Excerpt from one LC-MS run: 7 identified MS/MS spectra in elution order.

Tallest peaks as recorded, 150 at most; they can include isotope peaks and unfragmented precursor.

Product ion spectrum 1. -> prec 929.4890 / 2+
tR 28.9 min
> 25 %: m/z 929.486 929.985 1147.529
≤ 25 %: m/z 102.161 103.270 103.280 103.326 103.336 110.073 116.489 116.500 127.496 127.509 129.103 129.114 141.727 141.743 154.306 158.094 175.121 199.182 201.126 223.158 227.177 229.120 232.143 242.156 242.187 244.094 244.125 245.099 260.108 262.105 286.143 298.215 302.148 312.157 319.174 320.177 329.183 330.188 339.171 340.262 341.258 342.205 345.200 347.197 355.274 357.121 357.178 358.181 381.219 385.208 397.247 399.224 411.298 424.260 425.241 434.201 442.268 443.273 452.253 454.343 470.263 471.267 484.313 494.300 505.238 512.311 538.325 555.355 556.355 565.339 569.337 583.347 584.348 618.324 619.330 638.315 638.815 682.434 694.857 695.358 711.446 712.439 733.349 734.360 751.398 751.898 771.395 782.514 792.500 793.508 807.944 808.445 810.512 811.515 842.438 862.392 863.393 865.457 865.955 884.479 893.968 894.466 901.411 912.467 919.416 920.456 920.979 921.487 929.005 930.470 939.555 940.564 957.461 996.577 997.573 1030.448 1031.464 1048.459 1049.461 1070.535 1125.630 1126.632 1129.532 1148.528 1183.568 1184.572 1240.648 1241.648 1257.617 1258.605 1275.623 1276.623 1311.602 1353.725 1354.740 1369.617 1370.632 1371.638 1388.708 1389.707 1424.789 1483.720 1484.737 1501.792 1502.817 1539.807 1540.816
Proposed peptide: AGDILLKVEGEDIADSGR, very high, 99%
Observed mass: 1856.963 Da
Order taken from the database: none
Labelled peaks: 929.49 [precursor 2+] | 929.99 [precursor 2+ M+1] | 1147.53 [y11] | 1048.46 [y10] | 1275.62 [y12] | 470.26 [b5] | 919.42 [y9] | 357.18 [b4] | 1388.71 [y13] | 319.17 [y3] | 810.51 [b8] | 583.35 [b6] | 1148.53 [y11 M+1] | 618.32 [y6] | 442.27 [a5] | 329.18 [a4] | 1276.62 [y12 M+1] | 638.32 [y12 2+] | 939.56 [b9] | 807.94 [y15 2+] | 1049.46 [y10 M+1] | 244.09 [b3] | 694.86 [y13 2+] | 751.40 [y14 2+] | 1389.71 [y13 M+1] | 1501.79 [y14] | 555.36 [a6] | 733.35 [y7] | 920.98 [precursor-NH3 2+] | 505.24 [y5] | 811.52 [b8 M+1] | 1539.81 [b15] | 1240.65 [b12] | 452.25 [b5-H2O] | 242.19 [internal LK] | 862.39 [y8] | 711.45 [b7] | 1030.45 [y10-H2O] | 808.45 [y15 2+ M+1] | 695.36 [y13 2+ M+1] | 399.22 [internal GDIL] | 227.18 [internal IL] | 638.82 [y12 2+ M+1] | 751.90 [y14 2+ M+1] | 471.27 [b5 M+1] | 792.50 [b8-H2O] | 434.20 [y4] | 584.35 [b6 M+1] | 940.56 [b9 M+1] | 619.33 [y6 M+1] | 358.18 [b4 M+1] | 1540.82 [b15 M+1] | 565.34 [b6-H2O] | 1257.62 [y12-H2O] | 865.46 [y16 2+] | 286.14 [internal GDI] | 175.12 [y1] | 443.27 [a5 M+1] | 996.58 [b10] | 893.97 [y17 2+] | 782.51 [a8] | 1125.63 [b11] | 1241.65 [b12 M+1] | 340.26 [internal ILL] | 1353.73 [b13] | 232.14 [y2] | 320.18 [y3 M+1] | 894.47 [y17 2+ M+1] | 556.36 [a6 M+1] | 199.18 [internal IL-CO] | 201.13 [internal DI-CO] | 355.27 [internal LLK] | 863.39 [y8 M+1] | 342.21 [internal DIL] | 330.19 [a4 M+1] | 997.57 [b10 M+1] | 454.34 [internal LLKV] | 339.17 [b4-H2O] | 921.49 [precursor-NH3 2+ M+1] | 158.09 [y1-NH3] | 865.96 [y16 2+ M+1] | 129.11 [imm. R] | 793.51 [b8-H2O M+1] | 1126.63 [b11 M+1] | 341.26 [internal LKV] | 302.15 [y3-NH3] | 901.41 [y9-H2O] | 245.10 [b3 M+1] | 229.12 [internal DI]

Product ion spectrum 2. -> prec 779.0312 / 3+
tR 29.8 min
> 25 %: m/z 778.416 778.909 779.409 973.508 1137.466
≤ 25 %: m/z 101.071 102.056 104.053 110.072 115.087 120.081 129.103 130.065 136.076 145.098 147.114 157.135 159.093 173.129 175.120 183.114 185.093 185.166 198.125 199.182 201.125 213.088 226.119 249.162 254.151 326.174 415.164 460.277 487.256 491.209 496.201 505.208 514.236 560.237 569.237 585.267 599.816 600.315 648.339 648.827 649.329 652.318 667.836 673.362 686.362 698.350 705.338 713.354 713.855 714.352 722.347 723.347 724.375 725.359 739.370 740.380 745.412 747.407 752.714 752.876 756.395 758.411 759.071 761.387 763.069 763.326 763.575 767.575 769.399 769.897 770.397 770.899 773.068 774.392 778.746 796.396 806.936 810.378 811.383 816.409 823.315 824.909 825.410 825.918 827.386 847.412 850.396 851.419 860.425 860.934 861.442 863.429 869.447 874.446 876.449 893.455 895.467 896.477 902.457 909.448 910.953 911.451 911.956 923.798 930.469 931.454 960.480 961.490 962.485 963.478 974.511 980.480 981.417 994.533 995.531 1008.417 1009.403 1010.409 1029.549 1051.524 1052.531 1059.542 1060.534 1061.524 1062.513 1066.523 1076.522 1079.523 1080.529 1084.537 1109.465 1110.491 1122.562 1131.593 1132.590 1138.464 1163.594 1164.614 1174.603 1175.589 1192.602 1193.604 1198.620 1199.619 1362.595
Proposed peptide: DGDYRESWQPQPMDAVALEK, high, 90%
Observed mass: 2334.072 Da
Order taken from the database: D1-S7, P10-Q11, D14-V16, A17-E19
Labelled peaks: 973.51 [y9] | 1137.47 [b9] | 129.10 [y1-H2O] | 136.08 [imm. Y] | 1198.62 [y11] | 974.51 [y9 M+1] | 1138.46 [b9 M+1] | 1009.40 [b8] | 823.32 [b7] | 101.07 [imm. Q] | 487.26 [y9 2+] | 1109.47 [a9] | 159.09 [imm. W] | 599.82 [y11 2+] | 1199.62 [y11 M+1] | 981.42 [a8] | 147.11 [y1] | 1010.41 [b8 M+1] | 745.41 [y7] | 460.28 [y4] | 102.06 [imm. E] | 569.24 [b9 2+] | 1362.60 [b11] | 876.45 [y8] | 514.24 [internal PMDAV] | 104.05 [imm. M] | 496.20 [b8-H2O 2+] | 1084.54 [y10-NH3] | 505.21 [b8 2+] | 415.16 [internal PMDA] | 600.32 [y11 2+ M+1] | 560.24 [b9-H2O 2+]

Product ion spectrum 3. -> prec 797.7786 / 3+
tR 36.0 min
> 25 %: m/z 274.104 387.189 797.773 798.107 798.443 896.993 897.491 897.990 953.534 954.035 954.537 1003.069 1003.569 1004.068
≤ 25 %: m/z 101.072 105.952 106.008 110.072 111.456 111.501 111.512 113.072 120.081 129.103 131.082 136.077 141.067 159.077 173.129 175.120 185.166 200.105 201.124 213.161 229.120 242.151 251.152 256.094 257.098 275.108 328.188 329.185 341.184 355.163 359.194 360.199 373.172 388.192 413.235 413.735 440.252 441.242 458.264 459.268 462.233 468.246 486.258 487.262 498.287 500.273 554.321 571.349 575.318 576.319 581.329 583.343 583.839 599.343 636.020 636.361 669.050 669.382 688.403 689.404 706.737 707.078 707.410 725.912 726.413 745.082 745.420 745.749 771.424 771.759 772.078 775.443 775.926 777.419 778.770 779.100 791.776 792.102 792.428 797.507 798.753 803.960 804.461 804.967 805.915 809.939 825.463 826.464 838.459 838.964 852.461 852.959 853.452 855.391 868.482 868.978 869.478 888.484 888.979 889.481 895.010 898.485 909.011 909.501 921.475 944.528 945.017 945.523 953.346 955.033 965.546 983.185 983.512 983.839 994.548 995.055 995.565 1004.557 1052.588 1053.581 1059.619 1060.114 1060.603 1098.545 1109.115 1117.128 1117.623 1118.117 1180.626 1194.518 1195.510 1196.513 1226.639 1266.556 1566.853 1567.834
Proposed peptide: GTDIVLGEGVRELGGLHILGTER, very high, 99%
Observed mass: 2390.314 Da
Order taken from the database: R11-E12, G15-L16, G20-E22
Labelled peaks: 954.04 [y18 2+ M+1] | 953.53 [y18 2+] | 896.99 [y17 2+] | 1003.57 [y19 2+ M+1] | 798.11 [precursor 3+ M+1] | 897.49 [y17 2+ M+1] | 1003.07 [y19 2+] | 797.77 [precursor 3+] | 798.44 [precursor 3+ M+2] | 954.54 [y18 2+ M+2] | 1004.07 [y19 2+ M+2] | 274.10 [b3] | 897.99 [y17 2+ M+2] | 387.19 [b4] | 359.19 [a4] | 486.26 [b5] | 1117.62 [y21 2+ M+1] | 256.09 [b3-H2O] | 803.96 [y15 2+] | 575.32 [y5] | 1117.13 [y21 2+] | 688.40 [y6] | 804.46 [y15 2+ M+1] | 413.24 [y7 2+] | 1060.11 [y20 2+ M+1] | 458.26 [a5] | 852.46 [b17 2+] | 462.23 [y4] | 868.48 [y16 2+] | 201.12 [internal DI-CO] | 1059.62 [y20 2+] | 110.07 [imm. H] | 745.42 [y21 3+ M+1] | 852.96 [b17 2+ M+1] | 1118.12 [y21 2+ M+2] | 825.46 [y7] | 868.98 [y16 2+ M+1] | 175.12 [y1] | 791.78 [precursor-H2O 3+] | 955.03 [y18 2+ M+3] | 1052.59 [y10] | 945.02 [y18-NH3 2+] | 745.08 [y21 3+] | 945.52 [y18-NH3 2+ M+1] | 468.25 [b5-H2O] | 1566.85 [b16] | 141.07 [b2-H2O] | 159.08 [b2] | 599.34 [b6] | 898.49 [y17 2+ M+3] | 888.98 [y17-NH3 2+ M+1] | 804.97 [y15 2+ M+2] | 745.75 [y21 3+ M+2] | 487.26 [b5 M+1] | 576.32 [y5 M+1] | 888.48 [y17-NH3 2+] | 413.74 [y7 2+ M+1] | 994.55 [y19-NH3 2+] | 131.08 [a2] | 689.40 [y6 M+1] | 826.46 [y7 M+1] | 571.35 [a6] | 388.19 [b4 M+1] | 779.10 [y22 3+ M+1] | 995.57 [y19-NH3 2+ M+2] | 995.06 [y19-NH3 2+ M+1] | 213.16 [internal IV] | 725.91 [y13 2+] | 185.17 [internal IV-CO] | 944.53 [y18-H2O 2+] | 726.41 [y13 2+ M+1] | 583.34 [y11 2+] | 229.12 [internal DI] | 360.20 [a4 M+1] | 498.29 [y9 2+] | 775.44 [y14 2+] | 275.11 [b3 M+1] | 328.19 [internal DIV] | 889.48 [y17-NH3 2+ M+2] | 581.33 [b6-H2O] | 909.01 [b18 2+] | 869.48 [y16 2+ M+2] | 965.55 [b19 2+] | 257.10 [b3-H2O M+1] | 583.84 [y11 2+ M+1] | 251.15 [internal LH] | 1226.64 [b12] | 459.27 [a5 M+1] | 778.77 [y22 3+]

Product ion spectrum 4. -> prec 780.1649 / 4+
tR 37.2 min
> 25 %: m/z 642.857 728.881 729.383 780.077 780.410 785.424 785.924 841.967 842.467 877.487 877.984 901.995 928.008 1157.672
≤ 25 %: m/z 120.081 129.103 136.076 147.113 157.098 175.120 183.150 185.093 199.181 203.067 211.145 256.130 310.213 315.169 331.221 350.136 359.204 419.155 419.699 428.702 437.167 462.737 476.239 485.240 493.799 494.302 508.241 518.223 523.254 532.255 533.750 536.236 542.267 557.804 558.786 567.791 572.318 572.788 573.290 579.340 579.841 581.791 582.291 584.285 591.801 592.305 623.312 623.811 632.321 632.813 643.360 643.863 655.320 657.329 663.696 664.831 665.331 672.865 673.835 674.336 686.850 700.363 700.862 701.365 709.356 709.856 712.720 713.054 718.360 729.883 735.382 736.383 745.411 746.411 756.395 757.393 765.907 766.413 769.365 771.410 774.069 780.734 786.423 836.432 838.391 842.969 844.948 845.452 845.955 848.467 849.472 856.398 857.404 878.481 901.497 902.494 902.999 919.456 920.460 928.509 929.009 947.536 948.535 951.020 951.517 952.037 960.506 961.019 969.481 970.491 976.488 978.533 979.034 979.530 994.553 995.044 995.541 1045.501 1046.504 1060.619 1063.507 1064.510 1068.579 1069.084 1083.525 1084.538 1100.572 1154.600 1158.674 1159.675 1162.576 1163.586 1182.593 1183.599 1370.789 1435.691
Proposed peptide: VGENDKLYGSVTTAIIGDGLAAQGIEVDRR, very high, 99%
Observed mass: 3116.630 Da
Order taken from the database: V1-G2, E3-L7, G9-S10, G17-D18, G19-L20, A21-D28
Labelled peaks: 728.88 [y14 2+] | 785.42 [y15 2+] | 729.38 [y14 2+ M+1] | 785.92 [y15 2+ M+1] | 841.97 [y16 2+] | 842.47 [y16 2+ M+1] | 642.86 [y12 2+] | 877.49 [y17 2+] | 877.98 [y17 2+ M+1] | 928.01 [y18 2+] | 978.53 [y19 2+] | 979.03 [y19 2+ M+1] | 643.36 [y12 2+ M+1] | 928.51 [y18 2+ M+1] | 331.22 [y2] | 673.84 [b13-H2O 2+] | 786.42 [y15 2+ M+2] | 729.88 [y14 2+ M+2] | 842.97 [y16 2+ M+2] | 709.36 [b14-H2O 2+] | 1063.51 [b10] | 632.32 [b12 2+] | 129.10 [a2] | 929.01 [y18 2+ M+2] | 1162.58 [b11] | 709.86 [b14-H2O 2+ M+1] | 136.08 [imm. Y] | 623.31 [b12-H2O 2+] | 674.34 [b13-H2O 2+ M+1] | 979.53 [y19 2+ M+2] | 878.48 [y17 2+ M+2] | 572.79 [b11-H2O 2+] | 1045.50 [b10-H2O] | 919.46 [b8] | 523.25 [b10-H2O 2+] | 532.26 [b10 2+] | 643.86 [y12 2+ M+2] | 756.40 [b7] | 573.29 [b11-H2O 2+ M+1] | 1064.51 [b10 M+1] | 1163.59 [b11 M+1] | 623.81 [b12-H2O 2+ M+1] | 1046.50 [b10-H2O M+1] | 718.36 [b14 2+] | 657.33 [y5-NH3] | 581.79 [b11 2+] | 175.12 [y1] | 557.80 [y10 2+] | 582.29 [b11 2+ M+1] | 920.46 [b8 M+1] | 757.39 [b7 M+1] | 157.10 [b2]
Apparently also in the isolation window: SDFSVIGTWKDDIKIDAEAVK/3 at m/z 779.74, with 147.11 [y1] | 203.07 [b2] | 350.14 [b3] | 437.17 [b4] | 536.24 [b5] | 745.41 [y7]

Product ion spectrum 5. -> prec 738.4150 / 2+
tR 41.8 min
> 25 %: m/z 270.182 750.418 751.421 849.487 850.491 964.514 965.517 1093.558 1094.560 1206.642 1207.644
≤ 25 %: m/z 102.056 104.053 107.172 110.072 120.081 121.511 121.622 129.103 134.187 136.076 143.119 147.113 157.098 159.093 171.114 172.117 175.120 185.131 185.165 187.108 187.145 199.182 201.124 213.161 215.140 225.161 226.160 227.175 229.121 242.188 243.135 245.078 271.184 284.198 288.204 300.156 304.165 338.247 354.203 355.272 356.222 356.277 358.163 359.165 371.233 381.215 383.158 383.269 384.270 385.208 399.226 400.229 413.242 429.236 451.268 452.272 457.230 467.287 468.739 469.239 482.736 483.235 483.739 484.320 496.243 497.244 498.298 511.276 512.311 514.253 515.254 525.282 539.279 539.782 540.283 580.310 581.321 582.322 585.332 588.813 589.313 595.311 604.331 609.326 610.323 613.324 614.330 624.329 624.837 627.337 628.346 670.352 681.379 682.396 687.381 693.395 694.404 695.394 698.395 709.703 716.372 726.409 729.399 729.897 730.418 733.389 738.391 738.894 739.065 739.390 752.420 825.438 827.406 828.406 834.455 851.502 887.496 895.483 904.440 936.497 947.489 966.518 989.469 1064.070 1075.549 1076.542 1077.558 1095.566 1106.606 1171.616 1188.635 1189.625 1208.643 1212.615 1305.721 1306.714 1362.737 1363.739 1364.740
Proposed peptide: LGVLEDVGLEYLR, very high, 99%
Observed mass: 1474.815 Da
Order taken from the database: none
Labelled peaks: 1093.56 [y9] | 750.42 [y6] | 964.51 [y8] | 270.18 [b3] | 1094.56 [y9 M+1] | 1206.64 [y10] | 849.49 [y7] | 965.52 [y8 M+1] | 1207.64 [y10 M+1] | 751.42 [y6 M+1] | 850.49 [y7 M+1] | 171.11 [b2] | 580.31 [y4] | 175.12 [y1] | 1095.57 [y9 M+2] | 243.14 [internal LE] | 358.16 [internal LED] | 451.27 [y3] | 129.10 [internal GV-CO] | 355.27 [a4] | 693.40 [y5] | 1208.64 [y10 M+2] | 185.17 [internal VL-CO] | 399.23 [internal GVLE] | 215.14 [internal LE-CO] | 1362.74 [y12] | 271.18 [b3 M+1] | 1363.74 [y12 M+1] | 1075.55 [y9-H2O] | 627.34 [b6] | 136.08 [imm. Y] | 966.52 [y8 M+2] | 288.20 [y2] | 383.27 [b4] | 1076.54 [y9-H2O M+1] | 213.16 [internal VL] | 752.42 [y6 M+2] | 694.40 [y5 M+1] | 512.31 [b5] | 457.23 [internal VLED] | 143.12 [a2] | 628.35 [b6 M+1] | 300.16 [internal GLE] | 1305.72 [y11] | 157.10 [internal GV] | 452.27 [y3 M+1] | 242.19 [a3] | 1306.71 [y11 M+1] | 609.33 [b6-H2O] | 1364.74 [y12 M+2] | 947.49 [y8-NH3] | 102.06 [imm. E] | 726.41 [b7] | 595.31 [y10-NH3 2+] | 400.23 [internal GVLE M+1] | 356.28 [a4 M+1] | 385.21 [internal DVGL] | 172.12 [b2 M+1] | 359.17 [internal LED M+1] | 384.27 [b4 M+1] | 733.39 [y6-NH3] | 245.08 [internal ED]

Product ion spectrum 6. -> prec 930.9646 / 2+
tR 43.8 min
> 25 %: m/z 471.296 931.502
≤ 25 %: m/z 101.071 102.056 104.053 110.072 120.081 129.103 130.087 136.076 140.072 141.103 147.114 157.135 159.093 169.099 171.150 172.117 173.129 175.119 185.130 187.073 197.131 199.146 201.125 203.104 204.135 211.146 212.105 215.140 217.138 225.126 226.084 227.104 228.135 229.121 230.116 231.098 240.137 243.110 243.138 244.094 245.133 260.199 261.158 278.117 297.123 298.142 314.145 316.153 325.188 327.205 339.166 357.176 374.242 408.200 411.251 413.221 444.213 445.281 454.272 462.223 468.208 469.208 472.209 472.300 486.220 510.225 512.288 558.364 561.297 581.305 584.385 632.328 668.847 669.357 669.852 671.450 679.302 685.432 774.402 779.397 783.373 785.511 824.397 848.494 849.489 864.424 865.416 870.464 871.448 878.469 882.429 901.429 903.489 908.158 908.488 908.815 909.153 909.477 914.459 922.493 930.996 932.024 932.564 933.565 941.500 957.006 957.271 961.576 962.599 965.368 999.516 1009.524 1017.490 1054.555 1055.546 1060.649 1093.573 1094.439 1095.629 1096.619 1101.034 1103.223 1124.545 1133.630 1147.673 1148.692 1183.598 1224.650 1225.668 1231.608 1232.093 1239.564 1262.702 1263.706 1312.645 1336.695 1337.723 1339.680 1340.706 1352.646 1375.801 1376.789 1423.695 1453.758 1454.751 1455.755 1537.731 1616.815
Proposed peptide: MLYNDEYFNILAIGGK, very high, 99%
Observed mass: 1859.915 Da
Order taken from the database: M1-L2, N4-E6, Y7-N9
Labelled peaks: 129.10 [y1-H2O] | 217.14 [a2] | 136.08 [imm. Y] | 261.16 [y3] | 245.13 [b2] | 445.28 [y5] | 374.24 [y4] | 558.36 [y6] | 120.08 [imm. F] | 204.14 [y2] | 1095.63 [y10] | 104.05 [imm. M] | 1454.75 [y13 M+1] | 147.11 [y1] | 1453.76 [y13] | 102.06 [imm. E] | 408.20 [b3] | 671.45 [y7] | 130.09 [y1-NH3] | 1616.82 [y14] | 1455.76 [y13 M+2]
Apparently also in the isolation window: EINELDSVLYTIPNLK/2 at m/z 931.02, with 260.20 [y2] | 357.18 [b3] | 471.30 [y4] | 486.22 [b4] | 584.39 [y5] | 685.43 [y6] | 848.49 [y7] | 961.58 [y8] | 1060.65 [y9] | 1147.67 [y10] | 1262.70 [y11]

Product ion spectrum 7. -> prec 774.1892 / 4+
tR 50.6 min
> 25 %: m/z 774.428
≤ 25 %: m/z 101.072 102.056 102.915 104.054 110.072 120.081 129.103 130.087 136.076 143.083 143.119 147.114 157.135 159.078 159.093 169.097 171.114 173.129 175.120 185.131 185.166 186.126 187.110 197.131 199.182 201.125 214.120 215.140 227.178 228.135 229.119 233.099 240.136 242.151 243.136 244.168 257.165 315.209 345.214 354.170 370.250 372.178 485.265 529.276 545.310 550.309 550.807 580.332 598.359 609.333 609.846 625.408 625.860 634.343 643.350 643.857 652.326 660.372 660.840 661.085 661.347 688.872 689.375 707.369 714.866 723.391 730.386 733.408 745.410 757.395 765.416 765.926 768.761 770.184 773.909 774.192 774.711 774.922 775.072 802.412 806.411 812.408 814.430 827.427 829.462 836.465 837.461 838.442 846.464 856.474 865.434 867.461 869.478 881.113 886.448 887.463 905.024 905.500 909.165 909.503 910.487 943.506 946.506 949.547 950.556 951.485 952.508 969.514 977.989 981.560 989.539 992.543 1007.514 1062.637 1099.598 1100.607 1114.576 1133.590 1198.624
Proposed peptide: KQLLAALQDIVKDMGLAWPEKATIDTPK, high, 90%
Observed mass: 3092.728 Da
Order taken from the database: K1-Q2, L4-A6, L7-Q8, I10-V11, K12-A17, P19-K21, A22-D25
Labelled peaks: 129.10 [y1-H2O] | 120.08 [b2-H2O 2+] | 1099.60 [y10] | 159.09 [imm. W] | 550.31 [y10 2+] | 905.02 [b17 2+] | 244.17 [y2] | 240.14 [b2-NH3] | 104.05 [imm. M] | 102.06 [imm. E] | 550.81 [y10 2+ M+1] | 989.54 [b18-NH3 2+] | 147.11 [y1] | 1100.61 [y10 M+1] | 745.41 [y7] | 981.56 [b9] | 1114.58 [y20 2+] | 625.41 [b6] | 946.51 [y26 3+] | 643.35 [y11 2+] | 242.15 [internal GLA] | 856.47 [y8-NH3] | 643.86 [y11 2+ M+1] | 101.07 [imm. Q] | 257.17 [b2] | 370.25 [b3] | 130.09 [y1-NH3] | 345.21 [y3] | 634.34 [y17 3+]

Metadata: The study's record names Nitratidesulfovibrio vulgaris str. Hildenborough and Methanococcus maripaludis S2. Conditions of this sample: material: whole cells; medium: CCMA medium, anaerobic, 37 °C; time: stationary phase. Peptides were produced with trypsin as the protease. Instrument and fragmentation method: Orbitrap Exploris 480, HCD.